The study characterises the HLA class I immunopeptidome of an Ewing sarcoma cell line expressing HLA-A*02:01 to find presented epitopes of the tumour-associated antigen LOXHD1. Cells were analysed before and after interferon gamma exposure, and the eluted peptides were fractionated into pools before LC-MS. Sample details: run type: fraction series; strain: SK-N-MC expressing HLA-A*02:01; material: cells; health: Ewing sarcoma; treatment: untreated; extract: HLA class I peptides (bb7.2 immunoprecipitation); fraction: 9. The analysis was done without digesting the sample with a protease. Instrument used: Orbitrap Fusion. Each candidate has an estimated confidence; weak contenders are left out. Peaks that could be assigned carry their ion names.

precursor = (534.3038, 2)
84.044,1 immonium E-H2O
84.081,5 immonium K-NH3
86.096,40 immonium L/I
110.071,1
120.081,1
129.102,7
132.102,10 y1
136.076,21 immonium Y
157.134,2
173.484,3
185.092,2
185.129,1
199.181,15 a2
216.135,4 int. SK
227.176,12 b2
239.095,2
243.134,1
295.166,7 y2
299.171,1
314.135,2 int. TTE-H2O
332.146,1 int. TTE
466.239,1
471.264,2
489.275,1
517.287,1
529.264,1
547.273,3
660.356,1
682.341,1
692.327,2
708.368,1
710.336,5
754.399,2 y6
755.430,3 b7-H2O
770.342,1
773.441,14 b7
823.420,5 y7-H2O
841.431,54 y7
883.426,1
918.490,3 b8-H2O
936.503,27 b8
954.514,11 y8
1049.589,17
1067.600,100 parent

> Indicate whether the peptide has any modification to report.
No, none.

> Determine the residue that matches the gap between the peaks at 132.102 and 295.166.
The difference is 163.064, which corresponds to tyrosine (Y), residue mass 163.063.

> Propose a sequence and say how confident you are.
ILSKTTEYL
Certainty: 0.99

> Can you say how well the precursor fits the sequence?
The calculated value is m/z 534.3028, and the resulting error is +1.9 ppm.

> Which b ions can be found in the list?
b2, b7 and b8.

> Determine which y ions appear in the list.
y1, y2, y6, y7 and y8.